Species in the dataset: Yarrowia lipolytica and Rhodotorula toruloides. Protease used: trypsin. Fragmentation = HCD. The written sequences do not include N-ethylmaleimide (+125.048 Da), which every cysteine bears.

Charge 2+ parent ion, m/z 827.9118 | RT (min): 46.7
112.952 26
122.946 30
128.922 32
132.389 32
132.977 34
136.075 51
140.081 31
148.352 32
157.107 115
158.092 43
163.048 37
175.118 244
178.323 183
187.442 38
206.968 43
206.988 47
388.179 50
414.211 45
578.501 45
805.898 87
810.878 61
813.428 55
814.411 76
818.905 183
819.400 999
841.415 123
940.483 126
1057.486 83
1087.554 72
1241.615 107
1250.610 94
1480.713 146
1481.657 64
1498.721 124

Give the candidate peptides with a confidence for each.
RQEAINEVFYTER (confidence 99%)

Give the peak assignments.
819.400 is precursor-NH3++, 175.118 is y(1)+, 818.905 is precursor-H2O++, 1480.713 is b(12)+, 940.483 is b(8)+, 1498.721 is y(12)+, 841.415 is b(7)+, 157.107 is y(1)-H2O+, 1241.615 is y(10)+, 1250.610 is b(10)+, 1057.486 is y(8)+, 814.411 is y(6)+, 1087.554 is b(9)+, 136.075 is imm(Y), 388.179 is y(3)-NH3+, 414.211 is b(3)+, 158.092 is y(1)-NH3+

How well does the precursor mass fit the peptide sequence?
Referenced to the computed m/z of 827.9128, the error is -1.2 ppm.

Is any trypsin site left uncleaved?
1: after R1.

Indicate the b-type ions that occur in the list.
b3, b7, b8, b9, b10 and b12.